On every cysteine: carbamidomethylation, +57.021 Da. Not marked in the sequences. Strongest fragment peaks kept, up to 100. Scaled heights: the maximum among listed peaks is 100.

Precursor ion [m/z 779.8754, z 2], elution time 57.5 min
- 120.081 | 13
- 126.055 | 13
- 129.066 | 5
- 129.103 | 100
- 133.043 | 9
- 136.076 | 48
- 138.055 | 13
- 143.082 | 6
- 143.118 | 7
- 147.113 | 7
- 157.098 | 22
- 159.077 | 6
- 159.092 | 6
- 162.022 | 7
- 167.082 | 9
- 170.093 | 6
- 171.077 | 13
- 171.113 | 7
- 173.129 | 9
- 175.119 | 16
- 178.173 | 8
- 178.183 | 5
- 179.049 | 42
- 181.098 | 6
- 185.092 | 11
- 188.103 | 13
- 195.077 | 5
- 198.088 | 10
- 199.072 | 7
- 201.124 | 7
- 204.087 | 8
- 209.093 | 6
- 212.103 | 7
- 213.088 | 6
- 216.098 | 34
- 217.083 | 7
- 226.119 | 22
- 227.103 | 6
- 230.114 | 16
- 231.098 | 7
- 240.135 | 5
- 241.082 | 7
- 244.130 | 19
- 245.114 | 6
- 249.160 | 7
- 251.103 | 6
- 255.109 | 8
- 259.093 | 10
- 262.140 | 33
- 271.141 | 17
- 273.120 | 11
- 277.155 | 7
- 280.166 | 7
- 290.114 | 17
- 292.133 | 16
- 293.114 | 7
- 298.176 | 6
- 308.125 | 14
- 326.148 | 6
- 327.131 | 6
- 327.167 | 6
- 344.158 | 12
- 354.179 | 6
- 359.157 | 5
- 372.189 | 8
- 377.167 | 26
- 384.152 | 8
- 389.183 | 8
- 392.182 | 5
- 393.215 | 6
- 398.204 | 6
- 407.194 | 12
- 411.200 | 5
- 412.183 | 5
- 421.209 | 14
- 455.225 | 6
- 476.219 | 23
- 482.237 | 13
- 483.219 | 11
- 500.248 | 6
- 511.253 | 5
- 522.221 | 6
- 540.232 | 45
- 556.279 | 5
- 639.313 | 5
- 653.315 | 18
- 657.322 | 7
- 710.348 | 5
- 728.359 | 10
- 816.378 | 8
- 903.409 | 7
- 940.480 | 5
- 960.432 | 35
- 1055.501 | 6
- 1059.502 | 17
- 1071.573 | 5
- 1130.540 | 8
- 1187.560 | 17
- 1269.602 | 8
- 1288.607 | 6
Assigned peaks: y2 +KD = 262.140 | y3 +D = 377.167 | y4 +Y = 540.232 | y5 +I = 653.315 | y6 +Y = 816.378 | y7 +S = 903.409 | y8 +G = 960.432 | y9 +V = 1059.502 | y10 +A = 1130.540 | y11 +G = 1187.560 | y12 +T = 1288.607 | b2 +GV = 157.098 | b3 +N = 271.141 | b4 +T = 372.189 | b6 +GA = 500.248 | y2-H2O = 244.130 | y2-NH3 = 245.114 | y3-H2O = 359.157 | y4-H2O = 522.221 | b4-H2O = 354.179 | b5-H2O = 411.200 | b5-NH3 = 412.183 | b6-H2O = 482.237 | b6-NH3 = 483.219 | b8-NH3 = 639.313 | a2 = 129.103 | int. GA = 129.066 | int. AV-CO = 143.118 | int. TG = 159.077 | int. AV = 171.113 | int. NT-CO = 188.103 | int. NT-H2O = 198.088 | int. TGA-H2O = 212.103 | int. NT = 216.098 | int. TGA = 230.114 | int. YI-CO = 249.160 | int. SY = 251.103 | int. NTG-H2O = 255.109 | int. NTG = 273.120 | int. YI = 277.155 | int. GSY-H2O = 290.114 | int. GSY = 308.125 | int. NTGA = 344.158 | int. IYD = 392.182 | int. YDK = 407.194 | int. GSYI = 421.209 | immonium Y = 136.076
Possible identities: {"GVNTGAVGSYIYDKD": "firm, 99%"}
Modifications: none
Formula: C68H103N17O25
Calculated mass: 1557.7311 Da
Precursor mass error: +3.3 ppm
Share of listed intensity explained: 61%
Termini: one end was not made by the enzyme
Order not fixed by the main ion series: G1-V2, K14-D15

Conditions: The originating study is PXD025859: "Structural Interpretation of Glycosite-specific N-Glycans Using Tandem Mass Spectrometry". Sample conditions: organism: Mus musculus; material: brain; treatment: sialidase. enzyme=trypsin. Acquisition details: instrument Orbitrap Fusion Lumos, fragmentation HCD.